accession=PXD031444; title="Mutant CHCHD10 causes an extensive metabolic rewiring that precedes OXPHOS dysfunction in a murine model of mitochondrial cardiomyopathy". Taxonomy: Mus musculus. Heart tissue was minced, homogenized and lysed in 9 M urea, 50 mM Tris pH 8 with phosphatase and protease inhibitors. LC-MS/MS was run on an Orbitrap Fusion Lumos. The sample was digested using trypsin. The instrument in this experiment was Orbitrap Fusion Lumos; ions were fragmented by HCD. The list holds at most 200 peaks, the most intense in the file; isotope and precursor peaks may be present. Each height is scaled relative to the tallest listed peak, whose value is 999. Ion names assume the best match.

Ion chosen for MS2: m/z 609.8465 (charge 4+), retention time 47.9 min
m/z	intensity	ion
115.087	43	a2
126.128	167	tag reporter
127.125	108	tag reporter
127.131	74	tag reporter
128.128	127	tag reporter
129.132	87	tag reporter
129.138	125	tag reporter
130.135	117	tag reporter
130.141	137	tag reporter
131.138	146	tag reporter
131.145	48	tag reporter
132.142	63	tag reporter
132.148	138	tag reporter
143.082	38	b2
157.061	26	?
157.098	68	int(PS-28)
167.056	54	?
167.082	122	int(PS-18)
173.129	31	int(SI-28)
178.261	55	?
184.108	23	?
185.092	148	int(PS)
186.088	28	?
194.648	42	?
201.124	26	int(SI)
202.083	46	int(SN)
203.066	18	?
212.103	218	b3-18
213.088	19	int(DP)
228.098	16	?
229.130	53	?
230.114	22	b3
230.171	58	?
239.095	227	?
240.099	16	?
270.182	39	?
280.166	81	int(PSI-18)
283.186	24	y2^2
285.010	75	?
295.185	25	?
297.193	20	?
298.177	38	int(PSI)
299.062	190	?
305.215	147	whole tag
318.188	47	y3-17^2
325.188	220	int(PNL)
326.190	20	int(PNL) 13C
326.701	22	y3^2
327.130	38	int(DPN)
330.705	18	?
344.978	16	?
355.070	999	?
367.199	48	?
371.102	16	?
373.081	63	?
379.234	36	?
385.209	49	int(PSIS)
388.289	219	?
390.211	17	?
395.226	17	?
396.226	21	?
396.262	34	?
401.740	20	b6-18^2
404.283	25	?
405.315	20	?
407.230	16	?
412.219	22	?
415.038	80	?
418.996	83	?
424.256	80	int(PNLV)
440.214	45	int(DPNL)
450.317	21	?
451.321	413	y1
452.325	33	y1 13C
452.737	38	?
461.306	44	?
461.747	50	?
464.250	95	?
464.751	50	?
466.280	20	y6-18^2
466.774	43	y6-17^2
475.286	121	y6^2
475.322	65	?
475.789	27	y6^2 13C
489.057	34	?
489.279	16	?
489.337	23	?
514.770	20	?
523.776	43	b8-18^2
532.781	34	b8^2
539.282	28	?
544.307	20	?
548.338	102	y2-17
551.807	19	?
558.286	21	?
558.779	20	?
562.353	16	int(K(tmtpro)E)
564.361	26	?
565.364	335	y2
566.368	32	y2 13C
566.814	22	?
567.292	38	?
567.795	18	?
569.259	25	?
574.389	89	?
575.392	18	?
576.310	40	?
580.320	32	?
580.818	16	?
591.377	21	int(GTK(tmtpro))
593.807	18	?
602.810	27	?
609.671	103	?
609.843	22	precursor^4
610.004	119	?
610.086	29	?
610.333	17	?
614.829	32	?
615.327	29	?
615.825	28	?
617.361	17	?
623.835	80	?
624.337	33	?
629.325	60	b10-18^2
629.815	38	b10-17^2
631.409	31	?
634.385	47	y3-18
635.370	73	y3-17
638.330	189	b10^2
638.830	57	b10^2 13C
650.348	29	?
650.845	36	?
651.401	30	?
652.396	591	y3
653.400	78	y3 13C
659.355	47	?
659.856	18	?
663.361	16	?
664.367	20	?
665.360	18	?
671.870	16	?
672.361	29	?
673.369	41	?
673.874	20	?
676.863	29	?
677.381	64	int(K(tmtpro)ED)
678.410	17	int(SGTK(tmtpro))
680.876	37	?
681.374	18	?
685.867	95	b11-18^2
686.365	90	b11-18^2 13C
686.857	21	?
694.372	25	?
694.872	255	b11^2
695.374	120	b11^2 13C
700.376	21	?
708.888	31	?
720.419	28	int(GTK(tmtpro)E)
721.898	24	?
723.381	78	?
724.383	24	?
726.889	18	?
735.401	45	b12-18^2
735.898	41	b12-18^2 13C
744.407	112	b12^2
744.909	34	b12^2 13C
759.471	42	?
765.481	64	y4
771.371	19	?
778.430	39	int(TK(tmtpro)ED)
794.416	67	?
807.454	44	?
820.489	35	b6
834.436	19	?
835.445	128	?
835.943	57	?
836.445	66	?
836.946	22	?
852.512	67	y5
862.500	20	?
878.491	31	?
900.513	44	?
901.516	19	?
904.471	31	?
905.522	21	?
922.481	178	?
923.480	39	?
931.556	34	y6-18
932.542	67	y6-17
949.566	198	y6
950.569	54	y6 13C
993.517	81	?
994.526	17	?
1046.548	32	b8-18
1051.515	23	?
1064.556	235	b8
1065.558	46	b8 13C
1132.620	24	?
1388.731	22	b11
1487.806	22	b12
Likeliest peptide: AASGTK(tmtpro)EDPNLVPSISNK(tmtpro) [almost certain]
PTMs: a TMTpro tag on K6 and a TMTpro tag on K18
Monoisotopic mass: 2435.3517 Da
Explained intensity: 55%
Bonds covered: 12 of 17
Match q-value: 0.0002
Measured neutral mass: 2435.357 Da
Order not fixed by the main ion series: G4-K6, E7-D8, P9-N10